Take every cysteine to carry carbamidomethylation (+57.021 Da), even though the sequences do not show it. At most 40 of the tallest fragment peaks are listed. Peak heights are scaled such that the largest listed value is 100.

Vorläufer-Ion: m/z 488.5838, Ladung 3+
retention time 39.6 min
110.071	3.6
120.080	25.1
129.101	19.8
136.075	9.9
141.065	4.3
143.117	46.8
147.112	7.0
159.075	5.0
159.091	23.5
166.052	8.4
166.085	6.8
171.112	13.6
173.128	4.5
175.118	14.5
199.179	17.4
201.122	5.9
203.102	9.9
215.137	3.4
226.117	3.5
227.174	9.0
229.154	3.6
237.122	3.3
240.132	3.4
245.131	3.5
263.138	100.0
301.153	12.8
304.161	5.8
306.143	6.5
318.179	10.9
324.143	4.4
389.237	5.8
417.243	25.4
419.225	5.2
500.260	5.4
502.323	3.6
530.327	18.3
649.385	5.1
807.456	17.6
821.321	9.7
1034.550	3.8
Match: ADDKFEDLILER (99%)
Precursor mass error: -0.5 ppm; Backbone bonds with an ion: 6 of 11; Order not shown by the fragments: A1-K4, F5-D7
Assignments: immonium F at 120.080, a2 at 159.075, y1 at 175.118, y2 at 304.161, y3 at 417.243, y4 at 530.327, b7 at 821.321, y8 at 1034.550

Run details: Recorded for this sample: organism: human gut metagenome; material: feces (ex vivo cultured gut microbiota). Enzyme: trypsin. Run on Orbitrap Exploris 480, fragmented with HCD.